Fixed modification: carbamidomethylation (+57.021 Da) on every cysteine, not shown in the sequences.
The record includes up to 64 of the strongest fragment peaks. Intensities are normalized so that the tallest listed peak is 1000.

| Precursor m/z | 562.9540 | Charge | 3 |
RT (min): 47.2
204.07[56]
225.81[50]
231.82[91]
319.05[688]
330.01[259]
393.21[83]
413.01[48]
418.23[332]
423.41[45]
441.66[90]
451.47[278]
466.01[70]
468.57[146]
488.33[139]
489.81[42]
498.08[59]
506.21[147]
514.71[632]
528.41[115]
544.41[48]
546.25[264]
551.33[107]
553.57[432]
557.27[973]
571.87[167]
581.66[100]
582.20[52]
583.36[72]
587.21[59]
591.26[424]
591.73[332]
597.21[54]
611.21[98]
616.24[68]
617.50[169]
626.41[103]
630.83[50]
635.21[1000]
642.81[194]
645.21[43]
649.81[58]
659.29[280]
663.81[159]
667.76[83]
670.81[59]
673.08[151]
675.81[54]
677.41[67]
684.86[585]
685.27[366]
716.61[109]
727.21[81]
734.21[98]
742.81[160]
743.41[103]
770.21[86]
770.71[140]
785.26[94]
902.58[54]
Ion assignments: 635.21 [b11++]; 557.27 [precursor-H2O+++]; 319.05 [y3+]; 514.71 [b9++]; 684.86 [b12++]; 418.23 [y4+]; 659.29 [y6+]; 546.25 [y5+]; 742.81 [b13++]; 506.21 [b9-NH3++ or b9-H2O++]; 770.71 [b14++]; 716.61 [y13++]; 626.41 [b11-H2O++]; 785.26 [b7+]; 667.76 [y12++]; 393.21 [b7++]; 204.07 [y2+]; 675.81 [b12-H2O++]; 902.58 [y8+]
Sequence: RVPDTSENEIQVN(deam)GK
Probability correct: 98%
Mods: deamidation on N13; Theoretical neutral mass: 1685.8220 Da; Bonds covered: 9 of 14; Protein: Electron transfer flavoprotein alpha/beta-subunit (dsmv_3830, S7U393); Species: Desulfococcus multivorans

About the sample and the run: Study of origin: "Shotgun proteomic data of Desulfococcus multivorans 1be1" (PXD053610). Sample species: Desulfococcus multivorans DSM 2059. Proteogenomic study of how Desulfobacteraceae sulfate-reducing bacteria achieve nutritional versatility. Desulfococcus multivorans 1be1 was grown on many single substrates (17 conditions), and whole-cell soluble proteomes from three biological replicates per substrate were profiled by shotgun LC-MS/MS to find substrate-specific and constitutive proteins. Conditions of this sample: strain: 1be1 (DSM 2059); material: cells; extract: whole-cell lysate, tryptic digest (soluble proteins, shotgun). The sample was digested using trypsin. Analysis was carried out on Bruker Daltonics amaZon series. Expect fragment mass errors of up to 0.5 m/z.